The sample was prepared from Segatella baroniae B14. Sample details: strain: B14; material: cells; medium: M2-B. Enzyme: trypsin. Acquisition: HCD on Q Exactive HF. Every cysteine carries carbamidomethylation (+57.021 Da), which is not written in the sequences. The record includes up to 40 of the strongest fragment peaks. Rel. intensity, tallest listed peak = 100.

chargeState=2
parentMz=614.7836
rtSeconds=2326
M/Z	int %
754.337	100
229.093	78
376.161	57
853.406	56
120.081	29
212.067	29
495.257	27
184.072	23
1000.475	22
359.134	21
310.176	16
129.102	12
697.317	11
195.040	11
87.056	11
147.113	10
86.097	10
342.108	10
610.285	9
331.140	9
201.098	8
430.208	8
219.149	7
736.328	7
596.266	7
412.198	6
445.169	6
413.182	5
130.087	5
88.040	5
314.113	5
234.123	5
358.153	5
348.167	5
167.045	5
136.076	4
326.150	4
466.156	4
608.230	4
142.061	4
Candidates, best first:
  NNFVGSDGQYK (prob. 99%)
PTMs: none | Formula: C53H77N15O19 | Monoisotopic mass: 1227.5520 Da | Matched intensity: 80% | Bond coverage: 8 of 10 | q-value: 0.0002 | Protein: RagB/SusD domain protein (PBR_0731, D8DT52) | Taxon: Segatella baroniae | Stretches of unproven order: G8-Q9
Matched peaks: a1+ = 87.056, D immonium = 88.040, F immonium = 120.081, y1-H2O+ = 129.102, y1-NH3+ = 130.087, Y immonium = 136.076, y1+ = 147.113, a2+ = 201.098, b2-NH3+ = 212.067, b2+ = 229.093, y2+ = 310.176, a3+ = 348.167, b3-H2O+ = 358.153, b3-NH3+ = 359.134, b3+ = 376.161, y4+ = 495.257, y5+ = 610.285, y6+ = 697.317, y7-H2O+ = 736.328, y7+ = 754.337, y8+ = 853.406, y9+ = 1000.475